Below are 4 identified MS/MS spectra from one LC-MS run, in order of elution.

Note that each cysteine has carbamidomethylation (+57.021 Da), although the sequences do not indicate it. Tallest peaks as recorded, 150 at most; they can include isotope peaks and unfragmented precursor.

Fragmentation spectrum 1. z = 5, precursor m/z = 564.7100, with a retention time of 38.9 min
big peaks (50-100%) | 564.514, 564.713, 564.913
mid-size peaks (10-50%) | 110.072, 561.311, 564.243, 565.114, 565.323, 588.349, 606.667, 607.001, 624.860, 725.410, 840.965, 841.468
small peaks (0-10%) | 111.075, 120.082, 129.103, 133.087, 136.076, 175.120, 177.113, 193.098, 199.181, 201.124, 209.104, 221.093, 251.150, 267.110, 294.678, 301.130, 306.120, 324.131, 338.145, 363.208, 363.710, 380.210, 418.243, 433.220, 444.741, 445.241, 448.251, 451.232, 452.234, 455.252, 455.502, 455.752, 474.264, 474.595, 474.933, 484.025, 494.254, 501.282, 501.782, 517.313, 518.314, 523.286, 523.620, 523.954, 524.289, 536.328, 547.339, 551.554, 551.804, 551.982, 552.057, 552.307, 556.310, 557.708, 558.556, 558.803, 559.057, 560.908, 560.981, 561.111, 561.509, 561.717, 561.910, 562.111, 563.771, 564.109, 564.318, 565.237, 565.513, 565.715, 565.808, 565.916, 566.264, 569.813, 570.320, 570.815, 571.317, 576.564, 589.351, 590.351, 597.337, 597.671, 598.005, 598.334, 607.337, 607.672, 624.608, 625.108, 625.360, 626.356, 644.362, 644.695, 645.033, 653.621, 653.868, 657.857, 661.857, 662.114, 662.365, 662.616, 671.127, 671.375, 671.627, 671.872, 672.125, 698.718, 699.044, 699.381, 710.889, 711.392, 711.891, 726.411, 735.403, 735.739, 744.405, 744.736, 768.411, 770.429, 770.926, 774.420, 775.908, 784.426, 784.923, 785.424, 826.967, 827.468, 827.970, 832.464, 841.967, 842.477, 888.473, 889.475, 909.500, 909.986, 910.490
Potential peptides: {"HADHVRRHGILQFLHIYHAVKDR with an M+1 precursor": "90%"}
Calculated mass: 2817.5164 Da
Identified fragments: 564.713 = p^5 M+1; 564.913 = p^5 M+2; 564.514 = p^5; 565.114 = p^5 M+3; 110.072 = imm(H); 561.311 = p-NH3^5 M+1; 588.349 = y5; 840.965 = b14++; 841.468 = b14++ M+1; 606.667 = b15+++; 725.410 = y6; 607.001 = b15+++ M+1; 561.111 = p-NH3^5; 561.509 = p-NH3^5 M+2; 363.208 = y6++; 175.120 = y1; 517.313 = y4; 888.473 = y7; 607.337 = b15+++ M+2; 784.923 = b13++ M+1; 841.967 = b14++ M+2; 324.131 = b3; 784.426 = b13++; 444.741 = y7++; 418.243 = y3; 523.286 = b13+++; 560.981 = b14+++; 136.076 = imm(Y); 726.411 = y6 M+1; 501.282 = y8++; 523.620 = b13+++ M+1; 569.813 = y9++; 589.351 = y5 M+1; 474.595 = b12+++ M+1; 710.889 = b12++; 889.475 = y7 M+1; 120.082 = imm(F); 474.264 = b12+++; 711.392 = b12++ M+1; 363.710 = y6++ M+1; 251.150 = int LH; 560.908 = p-H2O^5; 785.424 = b13++ M+2; 644.695 = b16+++ M+1; 209.104 = b2; 909.500 = b15++; 744.405 = b18+++; 445.241 = y7++ M+1; 380.210 = y9+++; 570.320 = y9++ M+1; 523.954 = b13+++ M+2; 518.314 = y4 M+1; 294.678 = y5++; 626.356 = y10++; 501.782 = y8++ M+1; 744.736 = b18+++ M+1; 474.933 = b12+++ M+2; 590.351 = y5 M+2; 607.672 = b15+++ M+3; 645.033 = b16+++ M+2; 698.718 = b17+++; 301.130 = int YH; 306.120 = b3-H2O; 711.891 = b12++ M+2; 111.075 = imm(H) M+1; 524.289 = b13+++ M+3; 775.908 = b13-NH3++; 644.362 = b16+++

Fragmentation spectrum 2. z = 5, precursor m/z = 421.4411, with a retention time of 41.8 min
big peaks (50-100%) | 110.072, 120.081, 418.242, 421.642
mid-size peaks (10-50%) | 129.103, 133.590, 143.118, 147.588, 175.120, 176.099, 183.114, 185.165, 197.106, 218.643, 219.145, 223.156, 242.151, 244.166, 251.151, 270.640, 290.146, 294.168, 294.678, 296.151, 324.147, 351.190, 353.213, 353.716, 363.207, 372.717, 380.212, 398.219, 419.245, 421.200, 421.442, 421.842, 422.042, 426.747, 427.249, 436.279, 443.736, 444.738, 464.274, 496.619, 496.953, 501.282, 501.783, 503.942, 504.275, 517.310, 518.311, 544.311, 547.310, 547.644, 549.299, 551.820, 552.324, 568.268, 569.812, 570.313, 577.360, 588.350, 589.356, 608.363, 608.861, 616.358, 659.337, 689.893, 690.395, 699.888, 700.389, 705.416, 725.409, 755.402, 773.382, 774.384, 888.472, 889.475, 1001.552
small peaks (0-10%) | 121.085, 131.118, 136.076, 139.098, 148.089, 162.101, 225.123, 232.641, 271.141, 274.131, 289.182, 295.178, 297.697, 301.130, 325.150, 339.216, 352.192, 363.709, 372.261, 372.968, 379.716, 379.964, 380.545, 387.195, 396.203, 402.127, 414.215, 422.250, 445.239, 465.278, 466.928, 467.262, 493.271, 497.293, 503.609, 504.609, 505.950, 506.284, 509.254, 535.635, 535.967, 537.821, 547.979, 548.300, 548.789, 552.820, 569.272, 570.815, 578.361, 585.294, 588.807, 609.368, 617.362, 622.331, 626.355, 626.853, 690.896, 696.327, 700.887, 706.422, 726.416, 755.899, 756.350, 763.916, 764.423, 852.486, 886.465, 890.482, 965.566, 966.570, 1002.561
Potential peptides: {"RHGILQFLHIYHAVKDR": "99%"}
Calculated mass: 2102.1650 Da; Error: +2.0 ppm
Identified fragments: 110.072 = imm(H); 120.081 = imm(F); 418.242 = y3; 421.642 = p^5 M+1; 588.350 = y5; 351.190 = b3; 517.310 = y4; 175.120 = y1; 569.812 = y9++; 464.274 = b4; 421.442 = p^5; 888.472 = y7; 421.842 = p^5 M+2; 353.213 = b6++; 147.588 = b2++; 551.820 = b9++; 699.888 = y11++; 570.313 = y9++ M+1; 705.416 = b6; 700.389 = y11++ M+1; 363.207 = y6++; 501.282 = y8++; 380.212 = y9+++; 422.042 = p^5 M+3; 577.360 = b5; 889.475 = y7 M+1; 725.409 = y6; 223.156 = int LH-CO; 690.395 = b11++ M+1; 251.151 = int LH; 436.279 = a4; 426.747 = b7++; 242.151 = int LQ; 689.893 = b11++; 176.099 = b3++; 552.324 = b9++ M+1; 755.402 = y12-NH3++; 608.861 = b10++ M+1; 608.363 = b10++; 547.310 = y13+++; 501.783 = y8++ M+1; 589.356 = y5 M+1; 547.644 = y13+++ M+1; 353.716 = b6++ M+1; 294.678 = y5++; 398.219 = int FLH; 427.249 = b7++ M+1; 294.168 = b2; 518.311 = y4 M+1; 1001.552 = y8; 419.245 = y3 M+1; 290.146 = y2; 626.355 = y10++; 626.853 = y10++ M+1; 506.284 = b12+++ M+1; 700.887 = y11++ M+2; 505.950 = b12+++; 121.085 = imm(F) M+1; 852.486 = b7; 465.278 = b4 M+1; 547.979 = y13+++ M+2; 363.709 = y6++ M+1; 380.545 = y9+++ M+1; 706.422 = b6 M+1; 965.566 = b8; 352.192 = b3 M+1; 755.899 = y12-NH3++ M+1; 609.368 = b10++ M+2; 570.815 = y9++ M+2; 690.896 = b11++ M+2; 136.076 = imm(Y); 232.641 = b4++; 414.215 = int HIY; 1002.561 = y8 M+1; 578.361 = b5 M+1; 763.916 = y12++; 289.182 = b5++; 467.262 = y11+++ M+1; 966.570 = b8 M+1; 726.416 = y6 M+1; 295.178 = y5++ M+1; 764.423 = y12++ M+1; 552.820 = b9++ M+2; 466.928 = y11+++; 148.089 = b2++ M+1; 890.482 = y7 M+2; 301.130 = int YH

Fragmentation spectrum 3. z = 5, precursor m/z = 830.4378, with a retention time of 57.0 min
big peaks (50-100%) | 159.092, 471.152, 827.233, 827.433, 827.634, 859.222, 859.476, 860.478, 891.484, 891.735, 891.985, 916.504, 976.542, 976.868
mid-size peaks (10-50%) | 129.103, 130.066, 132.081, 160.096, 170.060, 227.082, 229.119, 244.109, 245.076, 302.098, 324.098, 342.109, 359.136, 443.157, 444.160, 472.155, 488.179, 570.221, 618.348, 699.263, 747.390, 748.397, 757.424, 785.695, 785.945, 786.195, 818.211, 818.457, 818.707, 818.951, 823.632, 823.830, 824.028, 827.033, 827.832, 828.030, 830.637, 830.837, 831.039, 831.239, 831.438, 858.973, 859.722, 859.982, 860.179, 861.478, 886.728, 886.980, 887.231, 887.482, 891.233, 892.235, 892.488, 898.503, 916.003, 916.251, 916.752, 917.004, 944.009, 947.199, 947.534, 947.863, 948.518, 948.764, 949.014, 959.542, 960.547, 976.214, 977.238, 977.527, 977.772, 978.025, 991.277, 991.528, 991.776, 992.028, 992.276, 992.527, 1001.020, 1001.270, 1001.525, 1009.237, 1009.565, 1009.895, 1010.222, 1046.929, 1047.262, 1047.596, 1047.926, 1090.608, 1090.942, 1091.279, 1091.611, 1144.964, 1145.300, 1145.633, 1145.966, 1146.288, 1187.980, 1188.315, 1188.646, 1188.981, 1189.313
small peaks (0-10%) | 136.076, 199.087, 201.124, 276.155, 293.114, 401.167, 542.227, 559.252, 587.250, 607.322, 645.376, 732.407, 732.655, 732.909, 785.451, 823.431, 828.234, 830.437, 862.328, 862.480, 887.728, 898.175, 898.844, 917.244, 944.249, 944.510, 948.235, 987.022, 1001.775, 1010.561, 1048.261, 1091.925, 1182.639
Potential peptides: {"WGDEVEYMLVSFDHENKKVRLVLSGEKVLETLQEK": "99%"}
Calculated mass: 4147.1300 Da; Error: +5.5 ppm
Identified fragments: 159.092 = imm(W); 827.233 = p-NH3^5 M+1; 827.433 = p-NH3^5 M+2; 976.542 = y25+++ M+1; 860.478 = y7; 827.634 = p-NH3^5 M+3; 1009.565 = y26+++ M+1; 976.214 = y25+++; 1009.895 = y26+++ M+2; 1047.262 = y27+++ M+1; 1145.633 = y29+++ M+2; 1090.942 = y28+++ M+1; 1047.596 = y27+++ M+2; 830.837 = p^5 M+2; 747.390 = y6; 1145.300 = y29+++ M+1; 1009.237 = y26+++; 830.637 = p^5 M+1; 1091.279 = y28+++ M+2; 1188.315 = y30+++ M+1; 827.033 = p-NH3^5; 1188.646 = y30+++ M+2; 1010.222 = y26+++ M+3; 1090.608 = y28+++; 1047.926 = y27+++ M+3; 831.039 = p^5 M+3; 861.478 = y7 M+1; 130.066 = y2-NH3++; 959.542 = y8; 1046.929 = y27+++; 129.103 = y1-H2O; 1145.966 = y29+++ M+3; 1091.611 = y28+++ M+3; 618.348 = y5; 1188.981 = y30+++ M+3; 1187.980 = y30+++; 244.109 = b2; 302.098 = int GDE; 1144.964 = y29+++; 960.547 = y8 M+1; 488.179 = b4; 947.534 = y24+++ M+1; 359.136 = b3; 748.397 = y6 M+1; 898.503 = y23+++ M+1; 947.863 = y24+++ M+2; 947.199 = y24+++; 160.096 = imm(W) M+1; 830.437 = p^5; 401.167 = int GDEV; 587.250 = b5; 898.175 = y23+++; 136.076 = imm(Y); 276.155 = y2; 559.252 = a5; 898.844 = y23+++ M+2; 862.480 = y7 M+2

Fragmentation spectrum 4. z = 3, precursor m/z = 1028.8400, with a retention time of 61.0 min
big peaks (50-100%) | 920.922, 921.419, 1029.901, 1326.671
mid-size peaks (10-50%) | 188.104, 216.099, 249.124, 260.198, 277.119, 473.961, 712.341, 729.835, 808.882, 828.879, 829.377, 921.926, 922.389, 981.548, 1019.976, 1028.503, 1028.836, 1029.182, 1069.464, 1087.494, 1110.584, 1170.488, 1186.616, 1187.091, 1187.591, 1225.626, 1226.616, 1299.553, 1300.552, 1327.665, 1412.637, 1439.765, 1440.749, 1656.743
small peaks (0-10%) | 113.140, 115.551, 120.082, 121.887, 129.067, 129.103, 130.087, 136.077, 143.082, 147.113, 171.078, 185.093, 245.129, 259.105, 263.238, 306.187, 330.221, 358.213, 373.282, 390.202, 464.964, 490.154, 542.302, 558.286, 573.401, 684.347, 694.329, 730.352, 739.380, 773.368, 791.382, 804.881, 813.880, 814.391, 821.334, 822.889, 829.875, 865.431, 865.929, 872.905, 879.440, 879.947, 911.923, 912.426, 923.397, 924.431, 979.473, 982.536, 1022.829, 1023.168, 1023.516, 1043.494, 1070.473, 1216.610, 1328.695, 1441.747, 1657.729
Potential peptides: {"EFIANHPDYKQDSVITDEMNYSLILK with an M+1 precursor": "90%"}
Calculated mass: 3082.4958 Da
Identified fragments: 1326.671 = y11; 1028.836 = p+++ M+1; 1439.765 = y12; 1299.553 = b22++; 1327.665 = y11 M+1; 1225.626 = y10; 249.124 = a2; 1028.503 = p+++; 277.119 = b2; 712.341 = b6; 981.548 = y8; 260.198 = y2; 1087.494 = b9; 1110.584 = y9; 1069.464 = b9-H2O; 729.835 = b12++; 1186.616 = y20++; 1412.637 = b24++; 822.889 = b14++; 573.401 = y5; 1070.473 = b9-H2O M+1; 813.880 = b14-H2O++; 1023.168 = p-NH3+++ M+1; 924.431 = b8; 814.391 = b14-NH3++; 1022.829 = p-NH3+++; 879.947 = b15++ M+1; 773.368 = b13++; 879.440 = b15++; 1043.494 = b18-NH3++; 791.382 = b7-H2O; 684.347 = a6; 373.282 = y3; 694.329 = b6-H2O; 147.113 = y1; 390.202 = b3; 129.103 = y1-H2O; 259.105 = b2-H2O; 130.087 = y1-NH3; 136.077 = imm(Y); 120.082 = imm(F)

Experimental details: The analysed material came from Homo sapiens. The peptides come from proteins digested with trypsin. MS/MS fragmentation: HCD.